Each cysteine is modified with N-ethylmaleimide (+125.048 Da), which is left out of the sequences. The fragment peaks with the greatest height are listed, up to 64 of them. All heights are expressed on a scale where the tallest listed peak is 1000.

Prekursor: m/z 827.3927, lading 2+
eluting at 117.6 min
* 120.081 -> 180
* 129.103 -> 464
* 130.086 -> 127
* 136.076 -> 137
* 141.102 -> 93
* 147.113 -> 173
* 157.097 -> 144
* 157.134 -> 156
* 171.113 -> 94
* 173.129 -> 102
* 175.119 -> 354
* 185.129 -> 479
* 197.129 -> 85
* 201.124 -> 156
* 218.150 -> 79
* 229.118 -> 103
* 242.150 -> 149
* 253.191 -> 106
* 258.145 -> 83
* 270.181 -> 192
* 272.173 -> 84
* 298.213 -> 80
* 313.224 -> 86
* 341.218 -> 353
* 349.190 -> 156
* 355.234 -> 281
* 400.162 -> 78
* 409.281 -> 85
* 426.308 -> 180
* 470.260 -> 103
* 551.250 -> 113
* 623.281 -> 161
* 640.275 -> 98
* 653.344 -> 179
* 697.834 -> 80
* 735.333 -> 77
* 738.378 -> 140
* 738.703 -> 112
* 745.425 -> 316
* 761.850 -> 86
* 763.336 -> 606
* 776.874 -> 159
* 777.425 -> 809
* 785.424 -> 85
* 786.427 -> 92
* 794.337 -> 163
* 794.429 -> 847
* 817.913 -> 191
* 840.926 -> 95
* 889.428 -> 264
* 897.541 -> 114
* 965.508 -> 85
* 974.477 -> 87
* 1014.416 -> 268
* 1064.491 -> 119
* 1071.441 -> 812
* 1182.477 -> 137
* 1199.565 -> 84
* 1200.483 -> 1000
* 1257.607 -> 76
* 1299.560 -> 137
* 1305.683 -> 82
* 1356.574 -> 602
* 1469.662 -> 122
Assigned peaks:
- y11, 1200.48
- y10, 1071.44
- y13, 1356.57
- b2, 185.13
- y1-H2O, 129.10
- AIGV internal, 341.22
- b4, 355.23
- y9, 1014.42
- IGV internal, 270.18
- y1, 147.11
- y7, 794.34
- a2, 157.13
- y2-NH3, 201.12
- y3, 349.19
- AIG internal, 242.15
- GV internal, 157.10
- y12, 1299.56
- imm. Y, 136.08
- y11-H2O, 1182.48
- y1-NH3, 130.09
- y14, 1469.66
- y5, 551.25
- VE internal, 229.12
- IG internal, 171.11
- y15-H2O(2+), 761.85
- b3, 298.21
- y2, 218.15
- y14(2+), 735.33
Match: LAIGVEGGYNESDMAK
ID confidence: 0.99
Modified residues: none
Chemical formula: C70H112N18O26S
Calculated mass: 1652.7716 Da
Mass error: -0.4 ppm
Share of listed intensity explained: 51%
From protein: Ubiquitin carboxyl-terminal hydrolase (Usp5, Q9VZU7)
Measured neutral mass: 1652.771 Da

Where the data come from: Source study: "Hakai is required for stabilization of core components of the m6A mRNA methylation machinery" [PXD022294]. The sample material stems from Drosophila melanogaster. Conditions of this sample: strain: S2R+; material: cells; genotype: control knockdown (lacZ dsRNA). Cleavage enzyme: trypsin. Acquisition: HCD on Q Exactive Plus.